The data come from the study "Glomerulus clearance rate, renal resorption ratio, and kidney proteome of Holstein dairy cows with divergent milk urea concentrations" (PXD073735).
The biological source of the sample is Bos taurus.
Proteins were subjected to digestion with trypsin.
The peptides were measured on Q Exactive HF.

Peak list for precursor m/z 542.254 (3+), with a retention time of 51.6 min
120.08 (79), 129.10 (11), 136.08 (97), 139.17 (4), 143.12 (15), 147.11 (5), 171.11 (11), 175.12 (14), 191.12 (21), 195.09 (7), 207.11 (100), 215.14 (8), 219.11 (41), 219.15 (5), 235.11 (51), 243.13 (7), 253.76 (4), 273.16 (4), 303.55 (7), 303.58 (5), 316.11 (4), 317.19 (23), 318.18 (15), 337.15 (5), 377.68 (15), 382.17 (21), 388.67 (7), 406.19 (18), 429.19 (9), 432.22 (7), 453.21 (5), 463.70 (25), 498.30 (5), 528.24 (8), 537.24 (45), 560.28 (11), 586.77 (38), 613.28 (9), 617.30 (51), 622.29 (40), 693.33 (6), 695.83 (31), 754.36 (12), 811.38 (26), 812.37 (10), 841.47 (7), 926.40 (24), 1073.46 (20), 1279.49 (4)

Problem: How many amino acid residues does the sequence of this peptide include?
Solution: 16 residues in total.

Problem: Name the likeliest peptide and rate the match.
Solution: AYFAVFDGHGGADAAR 0.99

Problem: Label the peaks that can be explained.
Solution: y1 175.12; y3 317.19; y4 432.22; y6 560.28; y7 617.30; y8 754.36; y8(2+) 377.68; y9 811.38; y9(2+) 406.19; y10 926.40; y10(2+) 463.70; y11 1073.46; y11(2+) 537.24; y12(2+) 586.77; y13(2+) 622.29; y14(2+) 695.83; b2 235.11; b3 382.17; y11-H2O(2+) 528.24; y13-H2O(2+) 613.28; a2 207.11; int. AV-CO 143.12; int. AV 171.11; int. FA-CO 191.12; int. GH 195.09; int. FA 219.11; int. FAV 318.18; F immonium 120.08; Y immonium 136.08

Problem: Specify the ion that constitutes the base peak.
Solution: The ion a2 gives the peak at m/z 207.11; it corresponds to the first 2 residues (AY), charge 1+, minus CO.